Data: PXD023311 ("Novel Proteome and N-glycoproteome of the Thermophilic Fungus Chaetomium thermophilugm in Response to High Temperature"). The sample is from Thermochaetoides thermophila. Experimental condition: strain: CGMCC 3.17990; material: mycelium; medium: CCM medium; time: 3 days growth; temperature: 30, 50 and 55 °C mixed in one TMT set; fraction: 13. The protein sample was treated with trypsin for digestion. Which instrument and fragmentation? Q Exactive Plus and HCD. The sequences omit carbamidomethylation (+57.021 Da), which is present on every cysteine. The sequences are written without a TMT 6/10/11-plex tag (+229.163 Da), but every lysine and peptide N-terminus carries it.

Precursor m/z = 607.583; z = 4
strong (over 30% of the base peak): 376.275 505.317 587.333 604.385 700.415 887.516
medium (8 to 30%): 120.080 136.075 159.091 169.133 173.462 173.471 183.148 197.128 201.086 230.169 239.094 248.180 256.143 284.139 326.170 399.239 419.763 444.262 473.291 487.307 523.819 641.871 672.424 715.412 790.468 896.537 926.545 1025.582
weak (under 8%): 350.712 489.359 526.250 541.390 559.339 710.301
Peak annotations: 376.28 [y1+], 505.32 [y2+], 604.39 [y3+], 790.47 [y4+], 887.52 [y5+], 444.26 [y5++], 473.29 [b3+], 587.33 [b4+], 700.42 [b5+], 896.54 [b7+], 1025.58 [b8+], 487.31 [y2-H2O+], 559.34 [a4+], 672.42 [a5+], 169.13 [internal PV-CO], 197.13 [internal PV], 201.09 [internal EA], 256.14 [internal PW-CO], 284.14 [internal PW], 326.17 [internal PVE], 526.25 [internal PVEAE], 159.09 [immonium W], 230.17 [tag ion]
Call: SVGNLPVEAEDSLPWVEK
Estimated probability: 99%
Mods: only the fixed ones
Molecular formula: C104[13C]8H177N23[15N]2O34
Calculated mass: 2426.3099 Da
Cleavages seen: 10 of 17
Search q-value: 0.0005
From protein: Replication factor C subunit 3 (CTHT_0000720, G0RYV6)
Observed mass: 2426.303 Da
Order taken from the database: S1-G3, P6-V7, A9-L13